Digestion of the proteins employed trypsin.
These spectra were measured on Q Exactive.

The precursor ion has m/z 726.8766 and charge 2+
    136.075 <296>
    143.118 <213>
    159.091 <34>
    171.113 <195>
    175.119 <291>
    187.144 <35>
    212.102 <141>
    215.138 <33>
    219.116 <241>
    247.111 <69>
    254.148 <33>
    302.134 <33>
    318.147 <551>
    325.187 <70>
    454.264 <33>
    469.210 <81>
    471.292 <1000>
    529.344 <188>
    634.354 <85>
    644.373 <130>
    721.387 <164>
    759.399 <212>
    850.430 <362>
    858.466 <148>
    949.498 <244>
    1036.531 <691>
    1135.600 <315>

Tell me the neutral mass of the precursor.
1451.739 Da, which is the difference m/z − 1.00728 multiplied by 2.

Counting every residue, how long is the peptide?
The peptide has 13 residues.

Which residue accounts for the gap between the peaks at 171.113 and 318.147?
The residue matching the gap of 147.034 is methionine (M) with oxidation, residue mass 147.035.

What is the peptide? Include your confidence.
GLM(+15.99)VSVESYPNLK - 99%

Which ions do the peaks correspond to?
imm. Y (136.075), a2 (143.118), b2 (171.113), int PN (212.102), int M(+15.99)V-28 (219.116), int M(+15.99)V (247.111), b3-64 (254.148), b3 (318.147), int PNL (325.187), y4-17 (454.264), y4 (471.292), y5 (634.354), y6 (721.387), y7 (850.430), y8 (949.498), y9 (1036.531), y10 (1135.600)

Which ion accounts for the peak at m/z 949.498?
The peak at m/z 949.498 is y8: the last 8 residues (VESYPNLK), charge 1+.

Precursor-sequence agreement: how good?
The calculated value is m/z 726.8738, and the resulting error is +3.9 ppm.

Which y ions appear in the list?
y4, y5, y6, y7, y8, y9 and y10.